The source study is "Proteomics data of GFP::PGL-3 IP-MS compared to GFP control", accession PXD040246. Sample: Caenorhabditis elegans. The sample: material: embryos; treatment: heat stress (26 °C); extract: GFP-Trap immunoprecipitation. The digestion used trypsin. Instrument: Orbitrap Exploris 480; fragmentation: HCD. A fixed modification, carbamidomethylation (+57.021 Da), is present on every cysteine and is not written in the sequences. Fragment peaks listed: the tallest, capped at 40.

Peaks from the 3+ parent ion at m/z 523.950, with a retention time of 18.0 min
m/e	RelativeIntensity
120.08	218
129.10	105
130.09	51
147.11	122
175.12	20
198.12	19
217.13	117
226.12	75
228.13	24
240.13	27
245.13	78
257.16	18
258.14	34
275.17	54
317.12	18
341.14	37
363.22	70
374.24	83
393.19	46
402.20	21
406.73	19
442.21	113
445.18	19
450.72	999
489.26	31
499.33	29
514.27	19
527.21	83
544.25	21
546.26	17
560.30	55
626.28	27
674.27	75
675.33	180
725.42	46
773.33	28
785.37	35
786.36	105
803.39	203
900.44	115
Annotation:
| m/z | ion |
|---|---|
| 175.12 | y1 +R |
| 499.33 | y4 +VKP |
| 725.42 | y6 +PE |
| 363.22 | y6++ |
| 406.73 | y7++ +S |
| 317.12 | b2 +YH(ox) |
| 445.18 | b3 +Q |
| 544.25 | b4 +V |
Potential peptides: {"YH(ox)QVLTSPEVKPR": 0.40, "other": 0.60}